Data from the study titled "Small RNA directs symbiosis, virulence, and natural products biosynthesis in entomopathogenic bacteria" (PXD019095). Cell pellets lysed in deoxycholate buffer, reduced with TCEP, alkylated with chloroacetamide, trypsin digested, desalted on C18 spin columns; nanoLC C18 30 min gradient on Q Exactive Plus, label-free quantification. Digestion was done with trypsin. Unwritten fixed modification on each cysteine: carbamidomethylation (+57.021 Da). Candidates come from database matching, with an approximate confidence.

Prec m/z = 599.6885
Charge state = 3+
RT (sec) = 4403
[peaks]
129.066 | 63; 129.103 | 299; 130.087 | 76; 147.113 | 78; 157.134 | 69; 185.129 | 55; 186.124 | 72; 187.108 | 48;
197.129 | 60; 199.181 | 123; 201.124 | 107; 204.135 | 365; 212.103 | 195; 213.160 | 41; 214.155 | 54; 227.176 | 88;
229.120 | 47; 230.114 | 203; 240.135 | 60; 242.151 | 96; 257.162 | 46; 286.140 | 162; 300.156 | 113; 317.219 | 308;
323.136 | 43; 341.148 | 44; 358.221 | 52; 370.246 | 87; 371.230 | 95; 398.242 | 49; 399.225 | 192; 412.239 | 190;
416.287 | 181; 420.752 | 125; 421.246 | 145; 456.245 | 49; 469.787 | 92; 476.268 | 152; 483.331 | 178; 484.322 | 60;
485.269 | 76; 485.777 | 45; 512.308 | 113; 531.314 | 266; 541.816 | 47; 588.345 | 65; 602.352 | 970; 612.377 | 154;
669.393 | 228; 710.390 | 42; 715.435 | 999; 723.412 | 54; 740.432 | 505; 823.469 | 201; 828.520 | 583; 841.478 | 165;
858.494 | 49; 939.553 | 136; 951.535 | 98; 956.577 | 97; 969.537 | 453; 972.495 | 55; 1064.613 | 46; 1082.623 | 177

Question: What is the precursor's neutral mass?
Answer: The m/z less the proton mass (1.00728), all multiplied by 3, is 1796.044 Da.

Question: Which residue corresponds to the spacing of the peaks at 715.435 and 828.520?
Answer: The peaks are 113.085 apart, matching leucine or isoleucine (L/I) with residue mass 113.084.

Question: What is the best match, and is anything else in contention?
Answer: KQLIEGATQLLADVLGK, probability 99%

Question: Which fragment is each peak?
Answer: 715.435: y7 | 602.352: y6 | 828.520: y8 | 740.432: b7 | 969.537: b9 | 204.135: y2 | 317.219: y3 | 129.103: y1-H2O | 531.314: y5 | 669.393: b6 | 230.114: int(TQ) | 823.469: b8-H2O | 212.103: int(TQ-H2O) | 399.225: int(LADV) | 412.239: b8-H2O^2 | 416.287: y4 | 483.331: b4 | 1082.623: b10 | 841.478: b8 | 286.140: int(ADV) | 612.377: b5 | 476.268: b9-H2O^2 | 421.246: b8^2 | 939.553: y9-NH3 | 199.181: int(LI-CO) | 300.156: int(IEG) | 951.535: b9-H2O | 956.577: y9 | 242.151: int(QL) | 469.787: y9-H2O^2 | 227.176: int(LI) | 370.246: b3 | 147.113: y1 | 130.087: y1-NH3 | 485.269: b9^2 | 186.124: y2-H2O | 157.134: int(LA-CO) | 129.066: int(GA) | 240.135: b2-NH3 | 185.129: int(LA) | 214.155: int(QL-CO) | 723.412: b7-NH3 | 358.221: y7^2 | 187.108: y2-NH3 | 541.816: b10^2 | 257.162: b2 | 1064.613: b10-H2O | 485.777: b9^2 iso1 | 213.160: int(VL)